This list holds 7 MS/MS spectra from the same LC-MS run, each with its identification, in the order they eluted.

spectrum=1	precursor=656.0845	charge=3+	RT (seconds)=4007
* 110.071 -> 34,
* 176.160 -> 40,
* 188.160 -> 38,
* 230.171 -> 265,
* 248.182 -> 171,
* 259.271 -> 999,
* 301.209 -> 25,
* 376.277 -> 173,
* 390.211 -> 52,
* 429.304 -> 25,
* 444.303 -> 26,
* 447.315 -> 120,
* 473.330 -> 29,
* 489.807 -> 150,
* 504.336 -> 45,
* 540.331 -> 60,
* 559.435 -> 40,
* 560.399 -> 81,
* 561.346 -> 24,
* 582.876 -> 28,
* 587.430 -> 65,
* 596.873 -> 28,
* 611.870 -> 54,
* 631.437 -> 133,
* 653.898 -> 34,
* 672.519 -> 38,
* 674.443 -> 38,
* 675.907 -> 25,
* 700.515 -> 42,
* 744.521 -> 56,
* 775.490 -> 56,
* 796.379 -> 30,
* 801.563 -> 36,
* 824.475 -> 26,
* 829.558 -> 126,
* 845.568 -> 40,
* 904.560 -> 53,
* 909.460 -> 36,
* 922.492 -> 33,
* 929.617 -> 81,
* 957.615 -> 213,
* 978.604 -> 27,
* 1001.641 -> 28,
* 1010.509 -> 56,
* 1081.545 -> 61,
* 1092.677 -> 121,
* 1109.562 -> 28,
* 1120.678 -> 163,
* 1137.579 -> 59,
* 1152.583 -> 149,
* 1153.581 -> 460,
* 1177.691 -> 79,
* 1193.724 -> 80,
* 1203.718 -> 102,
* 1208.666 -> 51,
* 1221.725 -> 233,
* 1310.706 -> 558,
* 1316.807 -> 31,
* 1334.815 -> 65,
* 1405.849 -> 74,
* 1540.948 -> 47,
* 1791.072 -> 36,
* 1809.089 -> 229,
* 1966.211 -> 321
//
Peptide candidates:
1) [TMT6plex]-K[TMT6plex]IEQYTIALAK[TMT6plex] isolated at M+1: secure
Monoisotopic mass: 1964.2279 Da; Protein: Carbamoyl phosphate synthase pyrimidine-specific large chain (pyrAB, P25994); Residues: 799-809; Residues whose order the peaks leave open: none
Matched peaks: 376.277 y1 | 447.315 y2 | 560.399 y3 | 631.437 y4 | 744.521 y5 | 845.568 y6 | 587.430 b1 | 700.515 b2 | 829.558 b3 | 957.615 b4 | 1120.678 b5 | 1221.725 b6 | 1334.815 b7 | 1405.849 b8 | 429.304 y2-H2O | 1203.718 b6-H2O | 1316.807 b7-H2O | 559.435 a1 | 672.519 a2 | 801.563 a3 | 929.617 a4 | 230.171 intact tag

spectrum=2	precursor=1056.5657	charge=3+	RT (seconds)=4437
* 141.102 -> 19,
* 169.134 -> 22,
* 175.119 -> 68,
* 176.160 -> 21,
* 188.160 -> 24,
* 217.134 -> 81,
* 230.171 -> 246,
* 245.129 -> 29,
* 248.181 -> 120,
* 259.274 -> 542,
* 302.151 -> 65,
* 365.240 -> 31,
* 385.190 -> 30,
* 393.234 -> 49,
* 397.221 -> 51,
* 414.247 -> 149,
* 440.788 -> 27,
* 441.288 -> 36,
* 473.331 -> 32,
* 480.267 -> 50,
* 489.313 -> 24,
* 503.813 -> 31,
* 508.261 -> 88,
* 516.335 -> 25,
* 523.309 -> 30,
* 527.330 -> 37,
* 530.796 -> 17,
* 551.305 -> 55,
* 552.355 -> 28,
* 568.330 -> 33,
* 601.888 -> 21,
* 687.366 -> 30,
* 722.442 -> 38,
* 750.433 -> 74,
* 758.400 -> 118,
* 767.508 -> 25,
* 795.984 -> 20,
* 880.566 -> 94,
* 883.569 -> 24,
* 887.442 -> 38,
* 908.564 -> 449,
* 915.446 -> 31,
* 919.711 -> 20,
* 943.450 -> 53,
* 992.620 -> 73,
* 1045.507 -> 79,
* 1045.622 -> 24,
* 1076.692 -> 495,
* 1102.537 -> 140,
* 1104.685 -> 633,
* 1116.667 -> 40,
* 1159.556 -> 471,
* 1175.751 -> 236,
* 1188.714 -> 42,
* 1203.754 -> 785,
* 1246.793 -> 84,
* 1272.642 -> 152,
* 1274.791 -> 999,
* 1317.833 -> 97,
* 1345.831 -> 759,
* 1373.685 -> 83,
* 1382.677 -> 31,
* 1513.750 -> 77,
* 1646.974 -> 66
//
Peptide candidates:
1) [TMT6plex]-YSAK[TMT6plex]PVVAAPFGM[Oxidation]TLGGGTEAC[Carbamidomethyl]LPAAR isolated at M+1: secure
Monoisotopic mass: 3165.6721 Da; Protein: Probable 3-hydroxyacyl-CoA dehydrogenase (fadN, O32178); Residues: 570-596; Residues whose order the peaks leave open: P5-V6, P10-G12, G18-T19, P24-A26
Matched peaks: 175.119 y1 | 414.247 y4 | 527.330 y5 | 687.366 y6 | 758.400 y7 | 887.442 y8 | 1045.507 y10 | 1102.537 y11 | 1159.556 y12 | 1272.642 y13 | 1373.685 y14 | 393.234 b1 | 480.267 b2 | 551.305 b3 | 908.564 b4 | 1104.685 b6 | 1203.754 b7 | 1274.791 b8 | 1345.831 b9 | 1646.974 b12 | 397.221 y4-NH3 | 1513.750 y16-CH4SO | 365.240 a1 | 523.309 a3 | 880.566 a4 | 1076.692 a6 | 1175.751 a7 | 1246.793 a8 | 1317.833 a9 | 217.134 PF-CO internal | 245.129 PF internal | 302.151 PFG internal | 516.335 SAK[TMT6plex] internal | 230.171 intact tag

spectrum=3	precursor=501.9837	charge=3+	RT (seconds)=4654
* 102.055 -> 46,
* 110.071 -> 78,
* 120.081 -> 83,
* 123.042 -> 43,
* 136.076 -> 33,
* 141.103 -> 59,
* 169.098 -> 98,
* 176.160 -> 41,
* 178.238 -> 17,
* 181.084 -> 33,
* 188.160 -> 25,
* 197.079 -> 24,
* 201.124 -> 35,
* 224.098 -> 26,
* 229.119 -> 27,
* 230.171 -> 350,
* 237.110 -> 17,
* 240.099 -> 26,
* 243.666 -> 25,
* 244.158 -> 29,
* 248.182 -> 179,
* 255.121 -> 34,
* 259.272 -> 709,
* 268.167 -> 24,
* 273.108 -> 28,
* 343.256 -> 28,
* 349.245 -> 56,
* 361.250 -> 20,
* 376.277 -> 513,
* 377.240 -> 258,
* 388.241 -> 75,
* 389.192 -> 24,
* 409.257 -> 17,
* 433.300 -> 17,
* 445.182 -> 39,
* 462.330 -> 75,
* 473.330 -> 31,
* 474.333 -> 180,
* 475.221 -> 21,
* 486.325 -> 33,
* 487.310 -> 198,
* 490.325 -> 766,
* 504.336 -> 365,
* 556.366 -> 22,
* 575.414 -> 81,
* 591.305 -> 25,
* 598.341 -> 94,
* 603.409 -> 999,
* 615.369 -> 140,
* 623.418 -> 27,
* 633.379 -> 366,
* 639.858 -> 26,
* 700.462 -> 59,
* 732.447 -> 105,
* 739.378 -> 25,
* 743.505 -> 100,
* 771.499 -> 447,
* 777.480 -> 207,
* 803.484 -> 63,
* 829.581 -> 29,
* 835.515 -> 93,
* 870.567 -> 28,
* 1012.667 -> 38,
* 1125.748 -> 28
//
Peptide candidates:
1) [TMT6plex]-FLIPAVEQK[TMT6plex] isolated at M+1: secure
Monoisotopic mass: 1501.9274 Da; Protein: Uncharacterized ATP-dependent helicase YqhH (yqhH, P54509); Residues: 129-137; Residues whose order the peaks leave open: none
Matched peaks: 376.277 y1 | 504.336 y2 | 633.379 y3 | 732.447 y4 | 803.484 y5 | 377.240 b1 | 490.325 b2 | 603.409 b3 | 700.462 b4 | 771.499 b5 | 870.567 b6 | 486.325 y2-H2O | 487.310 y2-NH3 | 244.158 y2-NH3^2 | 615.369 y3-H2O | 349.245 a1 | 462.330 a2 | 575.414 a3 | 743.505 a5 | 141.103 PA-CO internal | 169.098 PA internal | 201.124 VE-CO internal | 229.119 VE internal | 268.167 PAV internal | 102.055 E immonium | 120.081 F immonium | 230.171 intact tag

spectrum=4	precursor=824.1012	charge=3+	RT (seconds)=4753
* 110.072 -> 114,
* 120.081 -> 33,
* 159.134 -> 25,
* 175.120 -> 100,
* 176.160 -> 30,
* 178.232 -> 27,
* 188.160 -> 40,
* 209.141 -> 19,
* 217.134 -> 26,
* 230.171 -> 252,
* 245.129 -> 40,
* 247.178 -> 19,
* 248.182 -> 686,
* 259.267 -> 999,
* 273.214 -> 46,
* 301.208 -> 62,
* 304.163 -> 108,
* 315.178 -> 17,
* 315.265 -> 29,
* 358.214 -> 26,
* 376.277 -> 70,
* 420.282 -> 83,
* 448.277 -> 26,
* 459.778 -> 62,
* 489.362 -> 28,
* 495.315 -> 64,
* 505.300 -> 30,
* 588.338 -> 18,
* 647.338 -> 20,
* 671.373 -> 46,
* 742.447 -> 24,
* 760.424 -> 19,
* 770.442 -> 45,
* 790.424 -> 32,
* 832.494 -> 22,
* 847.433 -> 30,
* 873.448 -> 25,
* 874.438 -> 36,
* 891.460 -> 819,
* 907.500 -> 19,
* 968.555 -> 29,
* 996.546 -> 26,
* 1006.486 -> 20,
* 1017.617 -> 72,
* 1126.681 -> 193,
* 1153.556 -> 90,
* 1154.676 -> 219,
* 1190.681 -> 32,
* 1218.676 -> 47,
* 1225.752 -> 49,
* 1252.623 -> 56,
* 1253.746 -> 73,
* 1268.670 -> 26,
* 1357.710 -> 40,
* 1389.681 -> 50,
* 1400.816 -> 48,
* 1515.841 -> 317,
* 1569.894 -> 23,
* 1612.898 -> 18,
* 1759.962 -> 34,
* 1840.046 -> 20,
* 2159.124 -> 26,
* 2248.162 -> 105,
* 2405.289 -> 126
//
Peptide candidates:
1) [TMT6plex]-ARAFGM[Oxidation]TVHVFDPFLTEER isolated at M+2: probable
Monoisotopic mass: 2467.2521 Da; Protein: D-3-phosphoglycerate dehydrogenase (serA, P35136); Residues: 157-175; Residues whose order the peaks leave open: R2-V8, P13-F14, L15-E17
Matched peaks: 175.120 y1 | 304.163 y2 | 647.338 y5 | 891.460 y7 | 1006.486 y8 | 1153.556 y9 | 1252.623 y10 | 1389.681 y11 | 301.208 b1 | 873.448 y7-H2O | 874.438 y7-NH3 | 273.214 a1 | 358.214 PFL internal | 110.072 H immonium | 120.081 F immonium | 230.171 intact tag

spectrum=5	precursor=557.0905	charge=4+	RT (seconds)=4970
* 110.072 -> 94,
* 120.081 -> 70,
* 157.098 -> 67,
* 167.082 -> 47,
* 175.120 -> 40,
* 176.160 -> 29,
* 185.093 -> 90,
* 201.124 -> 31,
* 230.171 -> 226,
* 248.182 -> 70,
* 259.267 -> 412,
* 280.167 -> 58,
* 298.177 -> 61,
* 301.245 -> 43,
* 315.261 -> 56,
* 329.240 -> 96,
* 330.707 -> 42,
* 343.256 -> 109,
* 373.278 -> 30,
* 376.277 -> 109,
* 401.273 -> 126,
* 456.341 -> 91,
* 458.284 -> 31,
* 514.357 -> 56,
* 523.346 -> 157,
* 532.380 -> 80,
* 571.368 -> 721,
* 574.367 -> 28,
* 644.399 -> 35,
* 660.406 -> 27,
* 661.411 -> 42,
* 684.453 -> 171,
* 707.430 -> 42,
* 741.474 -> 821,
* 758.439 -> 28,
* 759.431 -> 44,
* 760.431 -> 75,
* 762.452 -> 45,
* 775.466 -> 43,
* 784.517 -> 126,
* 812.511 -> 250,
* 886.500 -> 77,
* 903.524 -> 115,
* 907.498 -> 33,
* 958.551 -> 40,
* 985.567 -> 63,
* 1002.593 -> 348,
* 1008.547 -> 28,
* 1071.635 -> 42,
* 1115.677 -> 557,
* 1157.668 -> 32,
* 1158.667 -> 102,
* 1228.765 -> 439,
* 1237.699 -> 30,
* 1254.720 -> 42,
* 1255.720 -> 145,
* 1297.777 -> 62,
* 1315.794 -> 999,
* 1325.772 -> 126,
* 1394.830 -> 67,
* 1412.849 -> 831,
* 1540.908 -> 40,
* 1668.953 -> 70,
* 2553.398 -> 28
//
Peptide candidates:
1) [TMT6plex]-LLDLGAPSIIVQNEK[TMT6plex]R isolated at M+1: secure
Monoisotopic mass: 2223.3356 Da; Protein: DNA-directed RNA polymerase subunit beta' (rpoC, P37871); Residues: 271-286; Residues whose order the peaks leave open: N13-E14
Matched peaks: 175.120 y1 | 532.380 y2 | 775.466 y4 | 903.524 y5 | 1002.593 y6 | 1115.677 y7 | 1228.765 y8 | 1315.794 y9 | 1412.849 y10 | 1540.908 y12 | 343.256 b1 | 456.341 b2 | 571.368 b3 | 684.453 b4 | 741.474 b5 | 812.511 b6 | 644.399 y3-NH3 | 758.439 y4-NH3 | 886.500 y5-NH3 | 985.567 y6-NH3 | 1297.777 y9-H2O | 1394.830 y10-H2O | 315.261 a1 | 784.517 a6 | 157.098 PS-CO internal | 167.082 PS-H2O internal | 185.093 PS internal | 201.124 SI internal | 280.167 PSI-H2O internal | 298.177 PSI internal | 230.171 intact tag

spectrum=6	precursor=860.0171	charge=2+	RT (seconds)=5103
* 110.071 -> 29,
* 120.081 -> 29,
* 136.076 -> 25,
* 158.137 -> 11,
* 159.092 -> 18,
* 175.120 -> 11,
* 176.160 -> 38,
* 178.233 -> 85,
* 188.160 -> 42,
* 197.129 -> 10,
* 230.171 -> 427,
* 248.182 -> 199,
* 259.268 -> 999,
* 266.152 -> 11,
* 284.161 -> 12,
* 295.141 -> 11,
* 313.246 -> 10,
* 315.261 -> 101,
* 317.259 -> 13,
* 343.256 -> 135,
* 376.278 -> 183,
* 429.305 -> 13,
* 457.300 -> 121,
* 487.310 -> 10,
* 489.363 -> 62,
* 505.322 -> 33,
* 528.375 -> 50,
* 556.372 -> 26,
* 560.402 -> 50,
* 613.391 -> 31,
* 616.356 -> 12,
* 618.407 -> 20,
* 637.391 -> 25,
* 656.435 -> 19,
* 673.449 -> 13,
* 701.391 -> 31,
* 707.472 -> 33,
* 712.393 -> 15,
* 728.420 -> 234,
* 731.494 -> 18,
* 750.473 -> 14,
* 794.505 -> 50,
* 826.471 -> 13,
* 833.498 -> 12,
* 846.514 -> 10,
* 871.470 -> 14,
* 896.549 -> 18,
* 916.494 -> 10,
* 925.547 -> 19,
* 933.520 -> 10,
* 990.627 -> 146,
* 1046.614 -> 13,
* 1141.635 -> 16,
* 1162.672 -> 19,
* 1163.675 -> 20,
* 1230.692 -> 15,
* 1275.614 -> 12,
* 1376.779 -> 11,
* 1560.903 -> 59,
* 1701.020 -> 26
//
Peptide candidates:
1) [TMT6plex]-LNVGDPVSFALK[TMT6plex] isolated at M+1: secure
Monoisotopic mass: 1717.0180 Da; Protein: Methylthioribose transporter (mtrA, Q797A7); Residues: 283-294; Residues whose order the peaks leave open: P6-V7
Matched peaks: 376.278 y1 | 489.363 y2 | 560.402 y3 | 707.472 y4 | 794.505 y5 | 990.627 y7 | 1162.672 y9 | 343.256 b1 | 457.300 b2 | 556.372 b3 | 613.391 b4 | 728.420 b5 | 315.261 a1 | 429.305 a2 | 528.375 a3 | 266.152 PVS-H2O internal | 284.161 PVS internal | 120.081 F immonium | 230.171 intact tag | 1163.675 y9 13C

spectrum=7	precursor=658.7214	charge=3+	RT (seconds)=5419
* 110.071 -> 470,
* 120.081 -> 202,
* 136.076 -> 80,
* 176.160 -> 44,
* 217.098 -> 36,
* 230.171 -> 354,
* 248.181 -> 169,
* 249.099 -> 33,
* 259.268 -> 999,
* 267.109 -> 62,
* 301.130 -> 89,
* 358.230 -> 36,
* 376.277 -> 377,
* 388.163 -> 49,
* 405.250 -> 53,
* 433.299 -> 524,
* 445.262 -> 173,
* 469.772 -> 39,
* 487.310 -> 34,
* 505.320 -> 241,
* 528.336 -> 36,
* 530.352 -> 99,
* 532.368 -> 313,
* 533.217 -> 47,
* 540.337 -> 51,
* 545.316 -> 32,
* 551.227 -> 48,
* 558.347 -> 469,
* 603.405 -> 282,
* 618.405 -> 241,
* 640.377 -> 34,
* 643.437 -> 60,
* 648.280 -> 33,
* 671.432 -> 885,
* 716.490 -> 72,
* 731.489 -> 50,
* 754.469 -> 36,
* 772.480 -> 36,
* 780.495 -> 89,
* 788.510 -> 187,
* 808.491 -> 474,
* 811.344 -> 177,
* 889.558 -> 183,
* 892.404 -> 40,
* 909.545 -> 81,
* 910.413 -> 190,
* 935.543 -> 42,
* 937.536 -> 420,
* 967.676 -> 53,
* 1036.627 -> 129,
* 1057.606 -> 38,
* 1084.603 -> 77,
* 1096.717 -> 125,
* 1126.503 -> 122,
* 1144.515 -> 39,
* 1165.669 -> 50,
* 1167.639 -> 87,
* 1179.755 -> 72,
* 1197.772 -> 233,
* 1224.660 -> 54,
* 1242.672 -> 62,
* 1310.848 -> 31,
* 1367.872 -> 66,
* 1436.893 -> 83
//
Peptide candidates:
1) [TMT6plex]-QSIIHEFTGLLEK[TMT6plex] isolated at M+1: secure
Monoisotopic mass: 1972.1399 Da; Protein: Coproheme decarboxylase (chdC, P39645); Residues: 40-52; Residues whose order the peaks leave open: none
Matched peaks: 376.277 y1 | 505.320 y2 | 618.405 y3 | 731.489 y4 | 788.510 y5 | 889.558 y6 | 1036.627 y7 | 1165.669 y8 | 358.230 b1 | 445.262 b2 | 558.347 b3 | 671.432 b4 | 808.491 b5 | 937.536 b6 | 1084.603 b7 | 1242.672 b9 | 487.310 y2-H2O | 540.337 b3-H2O | 1167.639 b8-H2O | 1224.660 b9-H2O | 530.352 a3 | 643.437 a4 | 780.495 a5 | 909.545 a6 | 249.099 HE-H2O internal | 267.109 HE internal | 110.071 H immonium | 120.081 F immonium | 230.171 intact tag

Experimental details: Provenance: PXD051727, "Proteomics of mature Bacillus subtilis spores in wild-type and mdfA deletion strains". The material is from Bacillus subtilis PY79. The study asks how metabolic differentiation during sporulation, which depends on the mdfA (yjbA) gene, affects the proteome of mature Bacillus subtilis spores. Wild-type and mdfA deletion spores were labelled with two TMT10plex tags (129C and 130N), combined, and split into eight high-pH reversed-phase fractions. The protein sample was treated with trypsin for digestion. Acquisition was done on Orbitrap Fusion.